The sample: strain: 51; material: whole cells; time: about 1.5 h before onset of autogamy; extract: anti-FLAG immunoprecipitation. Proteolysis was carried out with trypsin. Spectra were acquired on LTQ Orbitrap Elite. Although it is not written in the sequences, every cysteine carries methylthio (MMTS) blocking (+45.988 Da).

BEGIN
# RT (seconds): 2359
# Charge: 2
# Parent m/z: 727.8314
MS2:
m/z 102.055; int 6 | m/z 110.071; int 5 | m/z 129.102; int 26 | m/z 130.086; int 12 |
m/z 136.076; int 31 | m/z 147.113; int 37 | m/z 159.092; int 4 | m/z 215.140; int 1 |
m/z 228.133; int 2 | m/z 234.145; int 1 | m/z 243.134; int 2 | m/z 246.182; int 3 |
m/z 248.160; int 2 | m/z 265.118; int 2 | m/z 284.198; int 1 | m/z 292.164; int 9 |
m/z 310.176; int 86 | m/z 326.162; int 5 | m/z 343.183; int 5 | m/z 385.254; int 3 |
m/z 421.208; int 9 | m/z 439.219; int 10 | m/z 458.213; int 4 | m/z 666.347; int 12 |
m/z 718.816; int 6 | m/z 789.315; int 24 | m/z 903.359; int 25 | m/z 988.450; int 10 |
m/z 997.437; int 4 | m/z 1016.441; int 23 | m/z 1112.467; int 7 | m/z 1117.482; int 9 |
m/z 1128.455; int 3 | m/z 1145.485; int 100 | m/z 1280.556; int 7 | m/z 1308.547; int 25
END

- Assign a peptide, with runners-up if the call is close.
  WRDSEDNLEYK (confidence 0.99)

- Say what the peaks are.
  102.055: Imm-E | 129.102: y(1)-H2O | 130.086: y(1)-NH3 | 136.076: Imm-Y | 147.113: y(1) | 159.092: Imm-W | 215.140: internal LE-CO | 228.133: internal NL | 243.134: internal LE | 292.164: y(2)-H2O | 310.176: y(2) | 326.162: b(2)-NH3 | 421.208: y(3)-H2O | 439.219: y(3) | 458.213: b(3) | 666.347: y(5) | 789.315: b(6) | 903.359: b(7) | 988.450: a(8) | 997.437: y(8) | 1016.441: b(8) | 1112.467: y(9) | 1128.455: b(9)-NH3 | 1145.485: b(9) | 1280.556: a(10) | 1308.547: b(10)

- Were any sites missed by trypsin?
  1 (after R2).

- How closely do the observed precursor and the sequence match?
  Theory gives m/z 727.8310; the error is then +0.6 ppm.